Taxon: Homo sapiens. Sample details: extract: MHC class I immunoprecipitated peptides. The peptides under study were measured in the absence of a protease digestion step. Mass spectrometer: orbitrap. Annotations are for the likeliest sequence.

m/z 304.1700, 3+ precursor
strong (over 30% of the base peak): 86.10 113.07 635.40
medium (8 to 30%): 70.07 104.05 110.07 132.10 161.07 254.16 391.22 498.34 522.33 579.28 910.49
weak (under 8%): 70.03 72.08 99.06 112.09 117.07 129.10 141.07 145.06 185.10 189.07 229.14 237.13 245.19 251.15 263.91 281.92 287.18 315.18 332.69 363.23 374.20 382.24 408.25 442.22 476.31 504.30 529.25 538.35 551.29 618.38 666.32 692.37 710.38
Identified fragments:
m/z 132.10: y1
m/z 245.19: y2
m/z 382.24: y3
m/z 538.35: y4
m/z 635.40: y5
m/z 145.06: b2
m/z 529.25: b5
m/z 666.32: b6
m/z 618.38: y5-NH3
m/z 117.07: a2
m/z 910.49: precursor
m/z 161.07: internal GM-CO
m/z 189.07: internal GM
m/z 251.15: internal HL
m/z 254.16: internal PR
m/z 391.22: internal PRH
m/z 442.22: internal GMPR
m/z 504.30: internal PRHL
m/z 70.07: P immonium
m/z 86.10: L/I immonium
m/z 104.05: M immonium
m/z 110.07: H immonium
m/z 112.09: R-NH3 immonium
Candidates:
  SGMPRHLL (99%)
Molecular formula: C39H67N13O10S | Calculated monoisotopic mass: 909.4855 Da | Share of listed intensity explained: 71% | Backbone bonds with an ion: 6 of 7 | Organism: Homo sapiens | Observed mass: 909.488 Da | Residues whose order the peaks leave open: S1-G2